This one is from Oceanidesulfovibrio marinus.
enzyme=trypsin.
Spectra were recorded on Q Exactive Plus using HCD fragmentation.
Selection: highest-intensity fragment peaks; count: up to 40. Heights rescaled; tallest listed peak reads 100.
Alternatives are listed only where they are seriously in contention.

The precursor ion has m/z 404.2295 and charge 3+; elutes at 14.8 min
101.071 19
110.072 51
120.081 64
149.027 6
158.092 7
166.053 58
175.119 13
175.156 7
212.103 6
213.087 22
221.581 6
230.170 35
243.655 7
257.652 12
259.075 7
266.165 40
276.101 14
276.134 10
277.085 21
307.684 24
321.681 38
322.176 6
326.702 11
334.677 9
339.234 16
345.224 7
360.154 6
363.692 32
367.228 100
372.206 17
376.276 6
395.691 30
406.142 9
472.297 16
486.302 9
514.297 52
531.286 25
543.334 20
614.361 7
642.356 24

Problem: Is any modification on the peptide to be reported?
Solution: Yes, it carries a TMT 6/10/11-plex tag on the N-terminus.

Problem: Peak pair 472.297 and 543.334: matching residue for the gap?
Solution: The gap equals 71.037 and corresponds to alanine (A), which has a residue mass of 71.037.

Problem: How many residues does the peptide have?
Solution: Residue count: 9.

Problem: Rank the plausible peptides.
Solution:
1. [TMT6plex]-IEAHGELGR [0.99]

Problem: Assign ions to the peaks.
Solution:
m/z 175.119: y1 +R
m/z 345.224: y3 +LG
m/z 531.286: y5 +GE
m/z 334.677: y6++ +H
m/z 472.297: b2 +[TMT6plex]-IE
m/z 543.334: b3 +A
m/z 158.092: y1-NH3
m/z 110.072: immonium H
m/z 230.170: tag ion